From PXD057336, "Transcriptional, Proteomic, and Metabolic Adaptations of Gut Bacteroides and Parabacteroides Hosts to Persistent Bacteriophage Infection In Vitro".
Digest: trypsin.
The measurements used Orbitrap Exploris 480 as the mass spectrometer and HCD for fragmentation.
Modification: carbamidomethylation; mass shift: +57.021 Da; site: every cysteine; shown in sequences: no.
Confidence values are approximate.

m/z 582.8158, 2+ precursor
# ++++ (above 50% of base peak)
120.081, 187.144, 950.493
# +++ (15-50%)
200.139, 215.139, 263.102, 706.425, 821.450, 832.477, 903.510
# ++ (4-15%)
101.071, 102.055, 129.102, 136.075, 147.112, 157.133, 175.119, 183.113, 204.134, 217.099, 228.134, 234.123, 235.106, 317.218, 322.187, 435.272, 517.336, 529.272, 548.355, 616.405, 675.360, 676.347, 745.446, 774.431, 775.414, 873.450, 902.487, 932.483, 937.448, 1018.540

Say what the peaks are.
imm E at 102.055, imm F at 120.081, y1 at 175.119, a2 at 187.144, b2 at 215.139, y2 at 322.187, y3 at 435.272, y4 at 548.355, y6 at 706.425, y7 at 821.450, y8-18 at 932.483, y8 at 950.493

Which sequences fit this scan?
{"TLEDGTILFR": "99%"}

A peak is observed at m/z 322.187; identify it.
m/z 322.187 represents y2, namely the last 2 residues (FR), charge 1+.

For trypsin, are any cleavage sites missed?
Zero missed sites.